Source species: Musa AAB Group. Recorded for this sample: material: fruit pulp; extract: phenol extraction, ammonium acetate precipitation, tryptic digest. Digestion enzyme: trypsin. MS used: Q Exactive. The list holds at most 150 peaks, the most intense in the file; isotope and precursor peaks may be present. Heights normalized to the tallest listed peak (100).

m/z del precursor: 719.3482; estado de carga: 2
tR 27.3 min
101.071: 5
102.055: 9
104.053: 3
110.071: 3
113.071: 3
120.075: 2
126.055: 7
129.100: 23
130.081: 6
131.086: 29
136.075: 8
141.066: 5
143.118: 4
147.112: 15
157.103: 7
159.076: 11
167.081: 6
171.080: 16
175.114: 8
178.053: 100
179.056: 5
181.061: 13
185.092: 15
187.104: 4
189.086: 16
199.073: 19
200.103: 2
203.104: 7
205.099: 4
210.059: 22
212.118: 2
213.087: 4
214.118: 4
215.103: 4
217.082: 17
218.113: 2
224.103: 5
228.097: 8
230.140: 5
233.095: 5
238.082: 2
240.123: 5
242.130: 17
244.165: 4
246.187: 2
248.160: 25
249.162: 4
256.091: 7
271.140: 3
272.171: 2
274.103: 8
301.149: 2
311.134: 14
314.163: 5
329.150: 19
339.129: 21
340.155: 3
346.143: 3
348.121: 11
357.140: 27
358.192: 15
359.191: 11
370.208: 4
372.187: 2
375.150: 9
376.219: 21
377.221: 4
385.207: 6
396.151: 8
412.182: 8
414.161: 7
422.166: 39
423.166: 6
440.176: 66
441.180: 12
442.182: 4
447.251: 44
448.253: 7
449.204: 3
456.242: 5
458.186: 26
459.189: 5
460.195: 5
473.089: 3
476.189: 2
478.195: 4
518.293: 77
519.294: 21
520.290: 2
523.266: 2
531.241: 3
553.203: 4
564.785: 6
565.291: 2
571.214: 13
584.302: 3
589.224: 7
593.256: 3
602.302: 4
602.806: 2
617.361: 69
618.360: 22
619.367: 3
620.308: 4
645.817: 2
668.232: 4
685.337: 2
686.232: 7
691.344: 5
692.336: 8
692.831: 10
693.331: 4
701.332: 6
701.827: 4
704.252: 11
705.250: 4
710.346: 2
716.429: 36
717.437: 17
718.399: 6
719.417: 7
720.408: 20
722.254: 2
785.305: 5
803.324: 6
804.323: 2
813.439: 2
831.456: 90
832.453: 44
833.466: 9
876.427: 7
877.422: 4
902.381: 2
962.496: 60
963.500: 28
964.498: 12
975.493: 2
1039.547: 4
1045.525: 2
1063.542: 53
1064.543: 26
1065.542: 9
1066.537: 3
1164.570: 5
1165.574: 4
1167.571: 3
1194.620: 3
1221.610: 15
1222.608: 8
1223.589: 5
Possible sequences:
1. ESGTTMDVVAAQTK - 99%
PTMs: none; Monoisotopic mass: 1436.6817 Da; Mass error: +0.1 ppm; Matched intensity: 58%; Cleavages seen: 12 of 13; Neutral mass: 1436.682 Da; Order taken from the database: E1-S2
Peak annotations: imm(Q) 101.071, a1 102.055, imm(M) 104.053, y1-H2O 129.100, internal-GT-H2O 141.066, y1 147.112, internal-GT 159.076, internal-TT-H2O 185.092, a2 189.086, b2-H2O 199.073, internal-AQ 200.103, internal-TT 203.104, internal-TM-CO 205.099, internal-DV 215.103, b2 217.082, internal-TM 233.095, y2 248.160, y2 iso1 249.162, b3-H2O 256.091, internal-AAQ 271.140, b3 274.103, internal-AQT 301.149, internal-MDV 346.143, internal-TMD 348.121, b4-H2O 357.140, y3-NH3 359.191, internal-VAAQ 370.208, internal-AAQT 372.187, b4 375.150, y3 376.219, y3 iso1 377.221, internal-DVVA 385.207, y4 447.251, y4 iso1 448.253, b5-H2O 458.186, b5-H2O iso1 459.189, y5 518.293, y5 iso1 519.294, y10-H2O^2 523.266, b6-H2O 589.224, y12-H2O^2 602.302, y12-H2O^2 iso1 602.806, y6 617.361, y6 iso1 618.360, y6 iso2 619.367, y13-H2O^2 645.817, b7-H2O 704.252, b7-H2O iso1 705.250, precursor-H2O^2 710.346, y7 716.429, y7 iso1 717.437, b8-H2O 803.324, b8-H2O iso1 804.323, y8-H2O 813.439, y8 831.456, y8 iso1 832.453, y9 962.496, y9 iso1 963.500, y9 iso2 964.498, y10-H2O 1045.525, y10 1063.542, y10 iso1 1064.543, y10 iso2 1065.542, y10 iso3 1066.537, y12 1221.610, y12 iso1 1222.608